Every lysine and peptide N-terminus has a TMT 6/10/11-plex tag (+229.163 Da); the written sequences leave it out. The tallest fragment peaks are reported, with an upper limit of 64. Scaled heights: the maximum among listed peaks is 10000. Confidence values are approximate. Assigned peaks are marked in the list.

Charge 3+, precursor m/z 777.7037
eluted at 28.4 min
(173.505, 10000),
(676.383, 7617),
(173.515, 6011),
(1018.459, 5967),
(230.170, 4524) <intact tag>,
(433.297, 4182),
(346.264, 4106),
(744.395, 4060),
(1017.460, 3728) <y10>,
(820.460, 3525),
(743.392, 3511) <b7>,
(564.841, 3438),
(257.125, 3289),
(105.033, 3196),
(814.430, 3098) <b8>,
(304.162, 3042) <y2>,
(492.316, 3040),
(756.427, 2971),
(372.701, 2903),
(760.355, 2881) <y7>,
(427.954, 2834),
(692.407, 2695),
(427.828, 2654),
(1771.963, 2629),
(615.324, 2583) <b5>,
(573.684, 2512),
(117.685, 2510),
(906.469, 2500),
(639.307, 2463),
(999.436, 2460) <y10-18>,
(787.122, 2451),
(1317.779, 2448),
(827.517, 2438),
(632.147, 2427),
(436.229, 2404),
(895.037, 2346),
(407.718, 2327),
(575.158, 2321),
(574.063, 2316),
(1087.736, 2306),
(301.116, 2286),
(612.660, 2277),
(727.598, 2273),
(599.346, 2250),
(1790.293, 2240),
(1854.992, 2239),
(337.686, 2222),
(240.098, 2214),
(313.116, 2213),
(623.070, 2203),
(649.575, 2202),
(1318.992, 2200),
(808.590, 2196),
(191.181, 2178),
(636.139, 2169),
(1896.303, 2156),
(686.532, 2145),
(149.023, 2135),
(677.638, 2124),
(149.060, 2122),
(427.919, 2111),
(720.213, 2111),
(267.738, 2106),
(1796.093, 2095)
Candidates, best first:
1. GAGEAGAAGEAGSVGEAGGVNEER	strong, 90%
Formula: C90[13C]4H152N29[15N]O39
Calculated mass: 2330.0937 Da
Cleavages seen: 6 of 23
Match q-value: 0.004
Precursor neutral mass: 2330.089 Da
Residues whose order the peaks leave open: G1-A5, G6-A7, G9-V14, G15-A17, G18-E22, E23-R24

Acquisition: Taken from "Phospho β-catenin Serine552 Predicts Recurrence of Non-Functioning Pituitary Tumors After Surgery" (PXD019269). The sample is from Homo sapiens. Experimental condition: material: pituitary tumour tissue; clinical group: non-functioning pituitary tumour; extract: TiO2 phosphopeptide enrichment; tmt channels: non-invasive/non-recurrent (126), invasive (127, 129), recurrent (130); fraction: bRPLC fraction 12. Digestion protease: trypsin. These are HCD spectra acquired on LTQ Orbitrap.